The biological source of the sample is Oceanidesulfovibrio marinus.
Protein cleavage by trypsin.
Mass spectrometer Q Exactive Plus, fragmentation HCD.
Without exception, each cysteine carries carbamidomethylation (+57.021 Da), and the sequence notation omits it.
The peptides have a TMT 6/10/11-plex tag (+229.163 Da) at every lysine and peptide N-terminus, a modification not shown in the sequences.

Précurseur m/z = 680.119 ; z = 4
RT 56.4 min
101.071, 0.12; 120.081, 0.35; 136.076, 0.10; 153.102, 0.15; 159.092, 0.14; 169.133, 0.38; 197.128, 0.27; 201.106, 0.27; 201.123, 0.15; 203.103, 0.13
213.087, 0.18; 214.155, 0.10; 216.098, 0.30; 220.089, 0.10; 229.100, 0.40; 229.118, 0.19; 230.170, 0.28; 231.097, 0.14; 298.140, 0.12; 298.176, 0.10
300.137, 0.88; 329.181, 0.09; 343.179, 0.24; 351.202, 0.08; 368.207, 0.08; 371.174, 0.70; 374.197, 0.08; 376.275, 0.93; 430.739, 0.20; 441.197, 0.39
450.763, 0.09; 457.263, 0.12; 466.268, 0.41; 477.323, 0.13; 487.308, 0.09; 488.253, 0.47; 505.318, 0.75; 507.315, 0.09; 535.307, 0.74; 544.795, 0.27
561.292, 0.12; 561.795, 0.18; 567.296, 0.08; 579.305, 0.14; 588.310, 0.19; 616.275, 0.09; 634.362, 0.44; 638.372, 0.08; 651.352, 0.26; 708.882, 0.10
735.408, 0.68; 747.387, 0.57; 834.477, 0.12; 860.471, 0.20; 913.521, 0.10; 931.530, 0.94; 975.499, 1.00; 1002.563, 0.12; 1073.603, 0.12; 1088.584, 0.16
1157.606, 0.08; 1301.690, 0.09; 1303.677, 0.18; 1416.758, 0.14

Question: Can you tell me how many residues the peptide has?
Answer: Residue count: 21.

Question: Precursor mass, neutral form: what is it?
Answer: Using (m/z − 1.00728) × 4, the mass is 2716.447 Da.

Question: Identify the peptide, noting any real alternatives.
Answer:
1) ASFPDLDLSQIPMAAPVTEEK (99%)

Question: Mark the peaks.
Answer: y1 at 376.275, y2 at 505.318, y3 at 634.362, y4 at 735.408, y4²⁺ at 368.207, y5 at 834.477, y6 at 931.530, y6²⁺ at 466.268, y7 at 1002.563, y8 at 1073.603, y10 at 1301.690, y10²⁺ at 651.352, b3 at 535.307, b5 at 747.387, b6 at 860.471, b7 at 975.499, b8 at 1088.584, b10 at 1303.677, b11 at 1416.758, y2-H2O at 487.308, y6-H2O at 913.521, y6-H2O²⁺ at 457.263, b9-H2O at 1157.606, a3 at 507.315, int PV-CO at 169.133, int PV at 197.128, int PM-CO at 201.106, int LS at 201.123, int TE-CO at 203.103, int PD at 213.087, int SQ at 216.098, int PM at 229.100, int DL at 229.118, int TE at 231.097, int PVT at 298.176, int PMA at 300.137, int LSQ at 329.181, int PMAA at 371.174, int PDLD at 441.197, int PMAAPV at 567.296, Imm-Q at 101.071, Imm-F at 120.081, tag ion at 230.170

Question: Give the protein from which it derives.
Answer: Electron transfer flavoprotein-ubiquinone oxidoreductase (E8L03_08905, A0ABX6NM05), residues 71 to 91.

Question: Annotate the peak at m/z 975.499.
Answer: Identity of m/z 975.499: b7 - the first 7 residues (ASFPDLD), charge 1+.